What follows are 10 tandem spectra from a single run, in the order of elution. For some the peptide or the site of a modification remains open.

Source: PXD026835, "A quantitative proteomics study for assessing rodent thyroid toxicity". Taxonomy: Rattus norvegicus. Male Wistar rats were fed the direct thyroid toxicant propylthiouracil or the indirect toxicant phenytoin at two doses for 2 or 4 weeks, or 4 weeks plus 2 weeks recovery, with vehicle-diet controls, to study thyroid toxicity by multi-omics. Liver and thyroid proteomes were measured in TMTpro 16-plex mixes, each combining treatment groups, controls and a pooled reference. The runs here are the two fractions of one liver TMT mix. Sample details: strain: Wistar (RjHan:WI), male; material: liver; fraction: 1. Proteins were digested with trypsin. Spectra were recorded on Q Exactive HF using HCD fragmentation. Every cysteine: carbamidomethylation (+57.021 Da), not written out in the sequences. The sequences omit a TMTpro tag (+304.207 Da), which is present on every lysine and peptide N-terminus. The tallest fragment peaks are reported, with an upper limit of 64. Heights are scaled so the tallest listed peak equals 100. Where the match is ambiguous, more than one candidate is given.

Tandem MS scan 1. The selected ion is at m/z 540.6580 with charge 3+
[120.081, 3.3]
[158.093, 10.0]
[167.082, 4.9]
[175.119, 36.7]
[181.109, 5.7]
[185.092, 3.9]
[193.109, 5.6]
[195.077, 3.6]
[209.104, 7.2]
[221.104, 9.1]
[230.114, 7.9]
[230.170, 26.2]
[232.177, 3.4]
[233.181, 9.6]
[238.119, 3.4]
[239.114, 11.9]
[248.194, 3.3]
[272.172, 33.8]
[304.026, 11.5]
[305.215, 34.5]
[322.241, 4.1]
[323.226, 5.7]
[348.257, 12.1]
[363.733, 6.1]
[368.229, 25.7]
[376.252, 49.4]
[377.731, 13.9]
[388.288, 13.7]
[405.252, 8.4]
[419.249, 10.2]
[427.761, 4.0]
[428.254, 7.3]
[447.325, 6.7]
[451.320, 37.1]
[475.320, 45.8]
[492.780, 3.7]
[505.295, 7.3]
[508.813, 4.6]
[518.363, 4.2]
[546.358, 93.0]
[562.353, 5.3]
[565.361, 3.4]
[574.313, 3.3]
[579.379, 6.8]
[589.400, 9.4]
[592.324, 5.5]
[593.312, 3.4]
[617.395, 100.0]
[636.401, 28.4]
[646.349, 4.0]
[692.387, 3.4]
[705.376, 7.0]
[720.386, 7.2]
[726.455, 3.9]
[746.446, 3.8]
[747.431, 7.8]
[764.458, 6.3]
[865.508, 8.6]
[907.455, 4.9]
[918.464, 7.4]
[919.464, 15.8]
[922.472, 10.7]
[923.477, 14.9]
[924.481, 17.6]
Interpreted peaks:
  181.109 int. AH-CO
  209.104 int. AH
  221.104 int. HT-H2O
  230.114 int. TQ
  239.114 int. HT
  305.215 cleaved tag
  348.257 a1
  376.252 b1
  377.731 b5(2+)
  419.249 b6-H2O(2+)
  428.254 b6(2+)
  447.325 a2
  451.320 y1
  475.320 b2
  492.780 y6-H2O(2+)
  518.363 a3
  546.358 b3
  562.353 y2-NH3
  579.379 y2
  589.400 a4
  617.395 b4
  636.401 y3
  746.446 y4-H2O
  747.431 y4-NH3
  764.458 y4
  865.508 y5
First choice: AVAAHTQGQK via the M+1 peak (confident, 99%)
Elemental formula: C58[13C]14H121N17[15N]4O20 | Explained intensity: 60% | Order taken from the database: none

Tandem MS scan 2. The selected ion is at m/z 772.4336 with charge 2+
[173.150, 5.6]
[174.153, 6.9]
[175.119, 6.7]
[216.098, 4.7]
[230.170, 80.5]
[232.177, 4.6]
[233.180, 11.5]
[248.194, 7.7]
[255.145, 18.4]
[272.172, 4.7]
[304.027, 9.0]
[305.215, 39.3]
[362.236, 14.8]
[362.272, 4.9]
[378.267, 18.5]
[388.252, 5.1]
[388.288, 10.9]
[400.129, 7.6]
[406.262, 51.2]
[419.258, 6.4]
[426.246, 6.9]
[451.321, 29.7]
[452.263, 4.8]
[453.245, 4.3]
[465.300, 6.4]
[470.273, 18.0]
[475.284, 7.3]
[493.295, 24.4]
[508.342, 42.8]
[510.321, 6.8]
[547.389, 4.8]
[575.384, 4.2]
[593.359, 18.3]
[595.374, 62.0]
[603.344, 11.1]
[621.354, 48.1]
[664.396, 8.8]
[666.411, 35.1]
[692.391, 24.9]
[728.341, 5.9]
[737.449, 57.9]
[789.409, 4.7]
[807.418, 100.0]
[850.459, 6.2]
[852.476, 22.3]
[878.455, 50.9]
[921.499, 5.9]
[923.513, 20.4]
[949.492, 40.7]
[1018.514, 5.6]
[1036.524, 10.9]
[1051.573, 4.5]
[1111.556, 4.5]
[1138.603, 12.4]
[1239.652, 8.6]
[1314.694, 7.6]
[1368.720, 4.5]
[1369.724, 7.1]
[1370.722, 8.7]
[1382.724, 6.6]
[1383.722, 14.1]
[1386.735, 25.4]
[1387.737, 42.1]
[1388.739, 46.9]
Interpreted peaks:
  216.098 int. SQ
  305.215 cleaved tag
  378.267 a1
  406.262 b1
  451.321 y1
  465.300 a2
  475.284 b2-H2O
  493.295 b2
  508.342 y2
  593.359 a3
  595.374 y3
  603.344 b3-H2O
  621.354 b3
  664.396 a4
  666.411 y4
  692.391 b4
  737.449 y5
  789.409 b5-H2O
  807.418 b5
  850.459 a6
  852.476 y6
  878.455 b6
  921.499 a7
  923.513 y7
  949.492 b7
  1018.514 b8-H2O
  1036.524 b8
  1051.573 y8
  1138.603 y9
First choice: TSQADAASGK (confident, 99%)
Elemental formula: C52[13C]14H112N14[15N]4O23 | Precursor error: +1.8 ppm | Explained intensity: 64% | Order taken from the database: none

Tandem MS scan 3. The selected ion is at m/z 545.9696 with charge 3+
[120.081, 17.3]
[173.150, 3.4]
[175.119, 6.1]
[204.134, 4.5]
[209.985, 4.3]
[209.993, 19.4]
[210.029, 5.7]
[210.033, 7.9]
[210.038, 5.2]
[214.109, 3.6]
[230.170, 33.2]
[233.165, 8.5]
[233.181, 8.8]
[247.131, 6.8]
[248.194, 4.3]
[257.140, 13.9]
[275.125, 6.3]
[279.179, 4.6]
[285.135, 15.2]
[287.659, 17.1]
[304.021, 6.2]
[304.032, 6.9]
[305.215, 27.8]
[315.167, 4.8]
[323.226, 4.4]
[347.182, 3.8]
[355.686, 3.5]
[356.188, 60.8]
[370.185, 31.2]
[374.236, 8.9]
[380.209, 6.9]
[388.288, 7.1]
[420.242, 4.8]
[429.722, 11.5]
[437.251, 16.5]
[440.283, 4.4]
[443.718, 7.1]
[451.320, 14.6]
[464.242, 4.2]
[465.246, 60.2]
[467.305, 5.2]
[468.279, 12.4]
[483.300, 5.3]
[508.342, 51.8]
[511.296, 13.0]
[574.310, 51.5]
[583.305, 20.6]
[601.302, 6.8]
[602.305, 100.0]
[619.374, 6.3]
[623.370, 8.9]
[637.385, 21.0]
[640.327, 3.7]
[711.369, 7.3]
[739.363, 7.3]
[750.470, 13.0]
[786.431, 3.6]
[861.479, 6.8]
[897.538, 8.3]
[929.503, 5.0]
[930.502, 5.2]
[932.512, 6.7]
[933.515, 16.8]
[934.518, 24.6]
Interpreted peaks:
  120.081 immonium F
  247.131 int. HH-CO
  257.140 int. HF-CO
  275.125 int. HH
  285.135 int. HF
  305.215 cleaved tag
  370.185 b3(2+)
  437.251 a1
  443.718 b4(2+)
  451.320 y1
  465.246 b1
  508.342 y2
  574.310 a2
  602.305 b2
  619.374 y3-H2O
  637.385 y3
  711.369 a3
  739.363 b3
  750.470 y4
  897.538 y5
First choice: CHHFLEGK (confident, 99%)
Elemental formula: C61[13C]14H116N16[15N]4O18S | Precursor error: +1.3 ppm | Explained intensity: 54% | Order taken from the database: none

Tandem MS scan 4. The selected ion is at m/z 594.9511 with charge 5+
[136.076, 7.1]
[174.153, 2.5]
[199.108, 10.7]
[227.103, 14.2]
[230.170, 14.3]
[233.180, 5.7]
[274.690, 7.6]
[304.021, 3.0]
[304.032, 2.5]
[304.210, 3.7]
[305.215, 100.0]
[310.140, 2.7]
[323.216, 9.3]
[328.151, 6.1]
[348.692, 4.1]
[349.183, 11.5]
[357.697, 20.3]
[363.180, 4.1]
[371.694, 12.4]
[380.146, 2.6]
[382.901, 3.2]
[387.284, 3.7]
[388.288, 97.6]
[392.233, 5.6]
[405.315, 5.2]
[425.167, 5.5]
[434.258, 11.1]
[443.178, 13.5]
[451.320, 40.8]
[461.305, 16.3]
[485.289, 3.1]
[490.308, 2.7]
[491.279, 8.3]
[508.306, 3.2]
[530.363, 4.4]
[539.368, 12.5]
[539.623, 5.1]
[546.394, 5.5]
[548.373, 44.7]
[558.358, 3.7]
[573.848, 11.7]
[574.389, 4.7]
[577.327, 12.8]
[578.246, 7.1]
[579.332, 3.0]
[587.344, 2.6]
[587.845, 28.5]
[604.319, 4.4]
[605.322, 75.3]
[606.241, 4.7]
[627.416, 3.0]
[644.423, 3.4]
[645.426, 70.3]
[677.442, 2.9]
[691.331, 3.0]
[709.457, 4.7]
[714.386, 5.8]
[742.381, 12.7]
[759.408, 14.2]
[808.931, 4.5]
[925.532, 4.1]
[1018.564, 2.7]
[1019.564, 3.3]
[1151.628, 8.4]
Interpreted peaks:
  136.076 immonium Y
  199.108 int. PE-CO
  227.103 int. PE
  274.690 y2(2+)
  305.215 cleaved tag
  310.140 int. PET-H2O
  323.216 y3(2+)
  328.151 int. PET
  363.180 b4-NH3(2+)
  371.694 b4(2+)
  380.146 int. TDY
  392.233 b5(3+)
  434.258 b1
  443.178 int. PETD
  451.320 y1
  490.308 y7(3+)
  491.279 b2
  530.363 y2-H2O
  539.368 y4(2+)
  539.623 b9(3+)
  546.394 int. LK
  548.373 y2
  577.327 a3
  579.332 b5-NH3(2+)
  587.845 b5(2+)
  605.322 b3
  606.241 int. PETDY
  627.416 y3-H2O
  645.426 y3
  677.442 y6(2+)
  709.457 int. YLK
  714.386 a4
  742.381 b4
  808.931 b9(2+)
First choice: EGNHKPETDYLKPPK via the M+1 peak (confident, 99%)
Elemental formula: C110[13C]28H221N25[15N]8O37 | Explained intensity: 67% | Order taken from the database: P6-T8, Y10-L11

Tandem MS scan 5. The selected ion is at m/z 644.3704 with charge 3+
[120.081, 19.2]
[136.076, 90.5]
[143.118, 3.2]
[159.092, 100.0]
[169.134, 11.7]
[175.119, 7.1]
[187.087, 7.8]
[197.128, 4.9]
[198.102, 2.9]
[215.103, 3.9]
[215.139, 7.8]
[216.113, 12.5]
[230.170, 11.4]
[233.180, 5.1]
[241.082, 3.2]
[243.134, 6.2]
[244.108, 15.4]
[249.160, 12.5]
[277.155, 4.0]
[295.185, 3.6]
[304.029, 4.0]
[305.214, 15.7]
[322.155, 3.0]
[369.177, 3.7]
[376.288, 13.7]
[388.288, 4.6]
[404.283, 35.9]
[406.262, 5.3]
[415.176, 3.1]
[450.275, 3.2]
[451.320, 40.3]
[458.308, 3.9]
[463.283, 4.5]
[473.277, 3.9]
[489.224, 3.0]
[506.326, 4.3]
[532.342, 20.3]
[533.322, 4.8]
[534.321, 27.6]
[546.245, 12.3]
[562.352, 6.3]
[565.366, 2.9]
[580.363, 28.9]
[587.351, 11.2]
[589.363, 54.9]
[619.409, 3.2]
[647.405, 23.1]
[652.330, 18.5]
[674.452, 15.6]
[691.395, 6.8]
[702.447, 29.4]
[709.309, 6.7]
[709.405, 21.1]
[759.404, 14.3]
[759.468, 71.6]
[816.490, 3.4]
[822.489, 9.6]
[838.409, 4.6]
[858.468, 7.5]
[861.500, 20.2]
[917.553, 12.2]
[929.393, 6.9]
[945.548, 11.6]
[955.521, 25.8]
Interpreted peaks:
  136.076 immonium Y
  159.092 immonium W
  215.139 int. LE-CO
  216.113 int. GW-CO
  243.134 int. LE
  244.108 int. GW
  249.160 int. YL-CO
  277.155 int. YL
  305.214 cleaved tag
  376.288 a1
  404.283 b1
  451.320 y1
  532.342 b2
  562.352 y2-H2O
  580.363 y2
  589.363 b3
  674.452 a4
  691.395 y3-H2O
  702.447 b4
  709.405 y3
  759.468 b5
  822.489 y4
  917.553 a6
  945.548 b6
First choice: VQGIGWYLEEK via the M+1 peak (confident, 99%)
Elemental formula: C78[13C]14H142N16[15N]4O24 | Explained intensity: 67% | Order taken from the database: none

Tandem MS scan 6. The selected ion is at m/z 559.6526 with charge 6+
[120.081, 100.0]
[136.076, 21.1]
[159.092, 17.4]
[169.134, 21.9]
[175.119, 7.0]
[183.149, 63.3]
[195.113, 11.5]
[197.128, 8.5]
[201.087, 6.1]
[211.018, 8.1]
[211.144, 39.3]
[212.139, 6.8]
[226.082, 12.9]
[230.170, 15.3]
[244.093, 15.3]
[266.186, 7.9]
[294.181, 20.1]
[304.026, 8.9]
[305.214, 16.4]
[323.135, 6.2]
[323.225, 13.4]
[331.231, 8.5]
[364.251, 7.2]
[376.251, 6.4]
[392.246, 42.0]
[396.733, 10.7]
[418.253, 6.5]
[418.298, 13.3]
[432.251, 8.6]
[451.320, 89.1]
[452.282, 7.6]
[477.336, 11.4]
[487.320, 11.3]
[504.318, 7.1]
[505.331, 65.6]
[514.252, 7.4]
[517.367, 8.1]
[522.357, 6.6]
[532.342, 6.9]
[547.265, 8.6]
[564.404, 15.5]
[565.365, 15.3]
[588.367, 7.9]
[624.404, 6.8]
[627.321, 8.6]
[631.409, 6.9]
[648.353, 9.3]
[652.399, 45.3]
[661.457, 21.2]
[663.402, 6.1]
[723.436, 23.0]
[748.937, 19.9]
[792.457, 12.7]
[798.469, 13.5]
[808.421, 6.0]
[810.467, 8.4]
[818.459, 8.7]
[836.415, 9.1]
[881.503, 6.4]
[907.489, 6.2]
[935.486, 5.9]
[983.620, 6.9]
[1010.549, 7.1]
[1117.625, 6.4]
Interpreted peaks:
  120.081 immonium F
  159.092 immonium W
  169.134 int. PV-CO
  183.149 int. PL-CO
  195.113 int. PP
  197.128 int. PV
  201.087 int. AE
  211.144 int. PL
  226.082 int. EN-H2O
  244.093 int. EN
  294.181 int. PPV
  305.214 cleaved tag
  331.231 y3(2+)
  364.251 a1
  392.246 b1
  451.320 y1
  477.336 a2
  487.320 b2-H2O
  504.318 int. PPVPL
  505.331 b2
  514.252 int. GNWR
  564.404 y2
  624.404 a3
  652.399 b3
  661.457 y3
  663.402 y8(2+)
  723.436 b4
  748.937 y10(2+)
  792.457 b5-H2O
  798.469 y11(2+)
  810.467 b5
  881.503 b6
  983.620 y6
  1010.549 b7
First choice: SLFASAENEPPVPLVGNWRPPQPIK via the M+1 peak (confident, 99%)
Elemental formula: C143[13C]14H245N35[15N]4O41 | Explained intensity: 74% | Order taken from the database: N8-L14, G16-N17, W18-R19, P20-Q22

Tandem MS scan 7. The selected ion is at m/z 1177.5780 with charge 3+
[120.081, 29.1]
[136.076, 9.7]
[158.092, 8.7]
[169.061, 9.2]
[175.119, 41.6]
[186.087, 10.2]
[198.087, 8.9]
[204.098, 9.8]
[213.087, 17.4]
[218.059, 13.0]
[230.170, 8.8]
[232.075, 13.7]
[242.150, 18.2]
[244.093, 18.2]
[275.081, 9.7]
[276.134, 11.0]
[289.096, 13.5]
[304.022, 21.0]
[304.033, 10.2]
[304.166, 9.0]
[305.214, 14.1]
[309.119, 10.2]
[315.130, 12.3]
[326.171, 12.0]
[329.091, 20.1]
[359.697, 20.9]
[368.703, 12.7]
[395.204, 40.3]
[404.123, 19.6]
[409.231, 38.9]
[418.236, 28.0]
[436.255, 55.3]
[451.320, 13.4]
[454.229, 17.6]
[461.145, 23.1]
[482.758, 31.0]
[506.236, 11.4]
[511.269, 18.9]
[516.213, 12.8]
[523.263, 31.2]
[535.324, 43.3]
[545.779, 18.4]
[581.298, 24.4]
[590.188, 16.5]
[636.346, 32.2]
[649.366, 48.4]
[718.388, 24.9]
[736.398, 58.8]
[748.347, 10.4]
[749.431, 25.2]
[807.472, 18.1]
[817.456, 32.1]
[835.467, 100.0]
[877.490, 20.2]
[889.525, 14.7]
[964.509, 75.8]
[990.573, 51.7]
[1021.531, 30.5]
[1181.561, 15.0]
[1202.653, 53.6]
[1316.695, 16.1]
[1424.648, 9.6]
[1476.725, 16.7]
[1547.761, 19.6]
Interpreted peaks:
  120.081 immonium F
  136.076 immonium Y
  158.092 y1-NH3
  175.119 y1
  186.087 int. QG
  213.087 int. PD
  218.059 int. GC
  232.075 int. CA
  242.150 int. LQ
  244.093 int. AGD
  275.081 int. CN
  276.134 int. AGF
  289.096 int. GCA
  304.166 int. GFV
  305.214 cleaved tag
  315.130 int. AGDA
  326.171 int. PDL
  395.204 y3
  404.123 int. CAGD
  436.255 b1
  454.229 int. PDLQ
  506.236 y4-NH3
  523.263 y4
  535.324 b2
  636.346 y5
  649.366 b3
  718.388 b4-H2O
  736.398 b4
  749.431 y6
  807.472 a5
  817.456 b5-H2O
  835.467 b5
  877.490 y7
  964.509 b6
  990.573 y8
  1021.531 b7
  1181.561 b8
  1202.653 y10
  1316.695 y11
  1424.648 b11
  1476.725 y12
  1547.761 y13
First choice: MVNSVEGCAGDALAGFVACNPDLQLLQGYR via the M+1 peak (confident, 99%)
Elemental formula: C145[13C]7H242N40[15N]2O48S3 | Explained intensity: 75% | Order taken from the database: A9-D11, A12-V17, P21-D22, G28-Y29

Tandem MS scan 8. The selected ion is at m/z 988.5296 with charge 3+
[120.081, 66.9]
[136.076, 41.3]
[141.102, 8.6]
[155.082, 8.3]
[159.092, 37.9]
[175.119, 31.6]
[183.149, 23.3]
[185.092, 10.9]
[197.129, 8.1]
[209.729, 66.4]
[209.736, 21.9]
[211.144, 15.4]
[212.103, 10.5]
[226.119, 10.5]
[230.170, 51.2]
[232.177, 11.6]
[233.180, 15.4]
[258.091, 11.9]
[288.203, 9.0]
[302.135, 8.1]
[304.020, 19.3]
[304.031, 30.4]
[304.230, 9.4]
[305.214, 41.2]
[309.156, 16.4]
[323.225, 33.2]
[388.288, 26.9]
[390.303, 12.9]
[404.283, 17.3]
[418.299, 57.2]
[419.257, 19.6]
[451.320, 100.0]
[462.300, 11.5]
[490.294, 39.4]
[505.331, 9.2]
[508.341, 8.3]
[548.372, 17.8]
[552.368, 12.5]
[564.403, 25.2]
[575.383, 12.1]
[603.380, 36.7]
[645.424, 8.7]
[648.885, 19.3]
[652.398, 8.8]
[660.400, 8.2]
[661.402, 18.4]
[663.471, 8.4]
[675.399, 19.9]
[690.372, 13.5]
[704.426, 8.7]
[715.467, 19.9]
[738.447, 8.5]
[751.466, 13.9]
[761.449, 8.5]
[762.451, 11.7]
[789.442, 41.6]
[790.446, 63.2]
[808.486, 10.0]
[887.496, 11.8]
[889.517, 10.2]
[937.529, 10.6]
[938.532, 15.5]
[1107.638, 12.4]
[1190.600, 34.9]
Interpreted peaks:
  120.081 immonium F
  136.076 immonium Y
  159.092 immonium W
  175.119 y1
  305.214 cleaved tag
  390.303 a1
  418.299 b1
  505.331 b2
  652.398 b3
  751.466 b4
  808.486 b5
  937.529 b6
  938.532 b6 13C
  1107.638 b8
  1190.600 y10
First choice: LSFVGELGWELHVPQASCLPVYR via the M+2 peak (likely, 80%)

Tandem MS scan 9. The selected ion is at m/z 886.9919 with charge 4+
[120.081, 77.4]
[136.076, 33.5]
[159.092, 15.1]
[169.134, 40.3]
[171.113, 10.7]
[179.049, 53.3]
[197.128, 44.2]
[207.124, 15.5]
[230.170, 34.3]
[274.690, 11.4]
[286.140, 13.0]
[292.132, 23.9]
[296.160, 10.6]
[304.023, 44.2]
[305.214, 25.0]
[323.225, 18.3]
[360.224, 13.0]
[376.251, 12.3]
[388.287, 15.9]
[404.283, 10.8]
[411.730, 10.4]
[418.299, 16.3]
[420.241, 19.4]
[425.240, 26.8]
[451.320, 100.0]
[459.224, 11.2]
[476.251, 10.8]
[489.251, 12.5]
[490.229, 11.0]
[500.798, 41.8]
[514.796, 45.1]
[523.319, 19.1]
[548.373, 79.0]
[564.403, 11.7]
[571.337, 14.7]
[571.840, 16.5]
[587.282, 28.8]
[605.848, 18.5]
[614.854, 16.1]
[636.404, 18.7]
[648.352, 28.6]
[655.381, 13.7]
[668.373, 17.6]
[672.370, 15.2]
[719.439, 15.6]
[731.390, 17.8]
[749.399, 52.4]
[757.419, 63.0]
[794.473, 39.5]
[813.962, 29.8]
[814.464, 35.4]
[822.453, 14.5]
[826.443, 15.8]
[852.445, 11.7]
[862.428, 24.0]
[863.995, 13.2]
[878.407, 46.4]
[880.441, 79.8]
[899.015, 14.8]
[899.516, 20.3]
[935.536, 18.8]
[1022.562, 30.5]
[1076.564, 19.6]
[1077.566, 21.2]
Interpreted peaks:
  120.081 immonium F
  286.140 int. VAD
  305.214 cleaved tag
  376.251 b1
  451.320 y1
  514.796 b7(2+)
  523.319 b2
  571.337 b8(2+)
  571.840 b8(2+) 13C
  605.848 b9-H2O(2+)
  614.854 b9(2+)
  636.404 b3
  655.381 b10-H2O(2+)
  668.373 y3
  719.439 b4-H2O
  757.419 b12(2+)
  794.473 b5
  813.962 b13(2+)
  814.464 b13(2+) 13C
  826.443 y5
  899.015 b15(2+)
  899.516 b15(2+) 13C
  1022.562 y7
First choice: AFLTGPHISVADLVAITELMHPVSAGCK via the M+2 peak (confident, 99%)
Elemental formula: C147[13C]14H262N36[15N]4O44S2 | Explained intensity: 39% | Order taken from the database: T4-G5, P6-H7, V10-D12, V14-A15, I16-H21, P22-V23, S24-A25, G26-C27

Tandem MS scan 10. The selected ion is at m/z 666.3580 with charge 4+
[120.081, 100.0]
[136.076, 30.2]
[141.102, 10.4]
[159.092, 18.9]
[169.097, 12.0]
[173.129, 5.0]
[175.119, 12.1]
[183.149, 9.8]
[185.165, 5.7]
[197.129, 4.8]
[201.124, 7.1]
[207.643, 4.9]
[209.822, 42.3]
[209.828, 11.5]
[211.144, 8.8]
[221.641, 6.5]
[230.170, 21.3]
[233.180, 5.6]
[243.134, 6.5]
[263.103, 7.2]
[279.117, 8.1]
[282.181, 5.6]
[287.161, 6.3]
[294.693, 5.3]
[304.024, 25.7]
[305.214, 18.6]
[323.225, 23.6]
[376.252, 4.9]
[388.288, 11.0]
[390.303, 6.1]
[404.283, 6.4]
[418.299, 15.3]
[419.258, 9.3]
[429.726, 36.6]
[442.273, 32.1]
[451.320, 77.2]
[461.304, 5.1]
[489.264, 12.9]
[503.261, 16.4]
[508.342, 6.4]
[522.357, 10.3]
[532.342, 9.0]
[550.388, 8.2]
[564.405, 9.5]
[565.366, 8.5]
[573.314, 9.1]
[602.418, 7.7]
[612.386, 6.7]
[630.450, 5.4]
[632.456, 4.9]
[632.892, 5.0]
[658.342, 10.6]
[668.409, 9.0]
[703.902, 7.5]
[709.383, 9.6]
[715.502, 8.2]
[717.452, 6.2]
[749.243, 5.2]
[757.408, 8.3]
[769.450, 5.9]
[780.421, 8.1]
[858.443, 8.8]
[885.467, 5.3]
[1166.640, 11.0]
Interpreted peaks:
  120.081 immonium F
  175.119 y1
  221.641 b1(2+)
  282.181 int. IPA
  287.161 b2(2+)
  305.214 cleaved tag
  429.726 b5(2+)
  442.273 b1
  503.261 b6(2+)
  573.314 b2
  658.342 y5
  757.408 y6
  858.443 b5
  885.467 y7
  1166.640 y10
First choice: HMLGDFMFVIPALQVAHFQR via the M+1 peak (probable, 90%)
Elemental formula: C118[13C]7H190N30[15N]2O28S2 | Explained intensity: 34% | Order taken from the database: L3-D5, M7-I10, P11-L13, A16-Q19